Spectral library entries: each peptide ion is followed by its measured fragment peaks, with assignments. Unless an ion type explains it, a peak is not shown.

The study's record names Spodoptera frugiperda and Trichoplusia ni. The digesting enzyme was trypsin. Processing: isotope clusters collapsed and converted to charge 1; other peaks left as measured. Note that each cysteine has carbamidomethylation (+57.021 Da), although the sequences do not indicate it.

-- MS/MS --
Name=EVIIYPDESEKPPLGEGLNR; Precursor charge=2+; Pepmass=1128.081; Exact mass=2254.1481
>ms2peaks
136.076 / 5 imm. Y; 175.119 / 4 y1; 199.181 / 6 II-CO internal; 201.123 / 15 a2
211.108 / 6 b2-H2O; 213.087 / 5 PD internal; 213.160 / 2 VI internal; 227.175 / 7 II internal
229.118 / 58 b2; 249.160 / 3 IY-CO internal; 277.154 / 3 IY internal; 324.192 / 17 b3-H2O
342.202 / 79 b3; 376.151 / 2 YPD internal; 427.292 / 7 a4; 429.161 / 5 PDES internal
437.276 / 5 b4-H2O; 455.287 / 18 b4; 459.268 / 12 y4; 505.192 / 3 YPDE internal
558.204 / 10 PDESE internal; 645.332 / 6 y6; 686.299 / 14 PDESEK internal; 855.468 / 9 y8
934.511 / 2 y9-H2O; 935.497 / 8 y9-NH3; 952.521 / 92 y9; 1080.619 / 17 y10
1209.656 / 4 y11; 1296.692 / 14 y12; 1407.725 / 5 y13-H2O; 1425.734 / 18 y13
1540.763 / 8 y14; 1620.795 / 10 y15-NH3; 1637.813 / 100 y15; 1800.876 / 38 y16
1913.960 / 4 y17; 2255.146 / 6 parent
Confidence: very high, 99%

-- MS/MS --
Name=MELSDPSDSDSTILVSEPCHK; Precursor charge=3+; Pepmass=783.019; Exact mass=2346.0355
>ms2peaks
110.072 / 15 imm. H; 129.102 / 10 y1-H2O; 130.086 / 5 y1-NH3; 147.113 / 12 y1
185.092 / 10 PS internal; 185.165 / 8 LV-CO internal; 201.123 / 7 LS internal; 203.066 / 6 SD internal
213.160 / 10 LV internal; 215.139 / 7 TI internal; 233.096 / 57 a2; 261.090 / 100 b2
266.162 / 10 y2-H2O; 284.171 / 18 y2; 298.140 / 8 LSD-H2O internal; 300.119 / 16 SDP internal
316.149 / 6 LSD internal; 326.244 / 5 ILV internal; 374.174 / 14 b3; 387.154 / 7 SDPS internal
395.150 / 6 PCH internal; 444.199 / 7 y3; 502.178 / 26 PSDSD internal; 523.245 / 6 y4-H2O
541.255 / 74 y4; 576.233 / 6 b5; 589.210 / 6 PSDSDS internal; 652.287 / 7 y5-H2O
670.301 / 6 y5; 739.315 / 6 y6-H2O; 757.329 / 58 y6; 856.399 / 39 y7
969.484 / 47 y8; 1082.574 / 11 y9; 1183.615 / 7 y10; 1270.646 / 9 y11
1771.818 / 16 y16
Confidence: very high, 99%

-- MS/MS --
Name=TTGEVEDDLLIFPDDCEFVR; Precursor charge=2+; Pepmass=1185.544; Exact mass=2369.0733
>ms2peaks
175.120 / 21 y1; 185.092 / 4 b2-H2O; 187.072 / 7 GE internal; 201.123 / 4 EV-CO internal
203.103 / 8 b2; 229.118 / 14 EV internal; 242.114 / 6 b3-H2O; 260.125 / 3 b3
274.188 / 13 y2; 286.140 / 9 GEV internal; 288.119 / 10 TGE internal; 342.203 / 4 DLL internal
344.144 / 10 VED internal; 360.104 / 4 EDD internal; 361.173 / 5 a4; 371.156 / 7 b4-H2O
387.188 / 6 TGEV internal; 389.167 / 16 b4; 421.256 / 9 y3; 457.231 / 6 DDLL internal
459.172 / 5 VEDD internal; 470.225 / 7 b5-H2O; 473.190 / 6 EVED internal; 488.236 / 6 b5
599.268 / 4 b6-H2O; 617.276 / 3 b6; 710.330 / 45 y5; 714.294 / 3 b7-H2O
825.356 / 41 y6; 829.324 / 7 b8-H2O; 847.329 / 7 b8; 923.354 / 3 y7-NH3
940.380 / 7 y7; 942.400 / 9 b9-H2O; 960.418 / 6 b9; 1020.411 / 4 y8-NH3
1037.437 / 100 y8; 1055.491 / 5 b10-H2O; 1073.498 / 4 b10; 1167.482 / 7 y9-NH3
1297.589 / 62 y10; 1410.671 / 38 y11; 1523.770 / 5 y12; 1638.777 / 3 y13
1753.826 / 4 y14
Confidence: very high, 99%

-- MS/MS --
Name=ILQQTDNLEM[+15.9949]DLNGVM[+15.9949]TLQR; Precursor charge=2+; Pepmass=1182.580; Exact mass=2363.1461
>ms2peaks
175.119 / 100 y1; 199.181 / 81 a2; 212.103 / 15 QT-H2O internal; 227.175 / 63 b2
230.113 / 16 QT internal; 242.150 / 51 LQ internal; 257.124 / 88 QQ internal; 286.151 / 15 y2-NH3
303.178 / 93 y2; 331.125 / 22 TDN internal; 340.161 / 20 QQT-H2O internal; 355.234 / 73 b3
358.172 / 15 QQT internal; 370.208 / 26 LQQ internal; 416.262 / 56 y3; 444.208 / 16 TDNL internal
473.199 / 16 QQTD internal; 483.293 / 20 b4; 500.288 / 18 y4-NH3; 517.310 / 83 y4
600.346 / 76 y5-CH4SO; 664.345 / 61 y5; 756.436 / 77 y7-CH4SO; 763.414 / 17 y6
796.389 / 24 b7-NH3; 813.413 / 18 b7; 820.435 / 81 y7; 870.480 / 76 y8-CH4SO
926.497 / 16 b8; 934.477 / 81 y8; 983.563 / 65 y9-CH4SO; 1047.562 / 56 y9
1098.589 / 46 y10-CH4SO; 1162.589 / 53 y10; 1245.626 / 64 y11-CH4SO; 1309.626 / 16 y11
1374.667 / 93 y12-CH4SO; 1438.663 / 38 y12; 1487.754 / 31 y13-CH4SO; 1601.797 / 21 y14-CH4SO
1716.823 / 23 y15-CH4SO; 1817.872 / 27 y16-CH4SO
Confidence: very high, 99%

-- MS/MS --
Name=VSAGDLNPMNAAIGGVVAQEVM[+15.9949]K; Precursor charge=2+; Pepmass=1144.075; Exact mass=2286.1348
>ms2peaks
129.102 / 20 y1-H2O; 147.113 / 17 y1; 169.097 / 31 b2-H2O; 187.107 / 21 b2
216.097 / 20 SAG internal; 228.134 / 28 LN internal; 240.134 / 16 b3-H2O; 244.092 / 31 AGD internal
294.147 / 62 y2; 299.171 / 15 VAQ internal; 331.124 / 49 SAGD internal; 343.141 / 45 NPM internal
357.176 / 20 QEV internal; 393.216 / 34 y3; 412.180 / 33 b5-H2O; 414.179 / 34 PMNA internal
428.213 / 17 VAQE internal; 430.192 / 32 b5; 485.216 / 41 PMNAA internal; 515.284 / 14 a6
522.259 / 23 y4; 525.269 / 20 b6-H2O; 543.279 / 17 b6; 586.320 / 15 y5-CH4SO
633.291 / 17 y5-NH3; 639.303 / 14 b7-H2O; 640.293 / 25 b7-NH3; 650.315 / 27 y5
721.354 / 67 y6; 756.426 / 32 y7-CH4SO; 820.423 / 33 y7; 912.518 / 18 y9-CH4SO
969.536 / 79 y10-CH4SO; 976.511 / 18 y9; 1033.533 / 100 y10; 1082.622 / 38 y11-CH4SO
1146.619 / 42 y11; 1153.657 / 37 y12-CH4SO; 1217.655 / 35 y12; 1224.695 / 25 y13-CH4SO
1288.692 / 23 y13; 1338.731 / 23 y14-CH4SO; 1566.830 / 69 y16-CH4SO; 1630.827 / 65 y16
Confidence: very high, 99%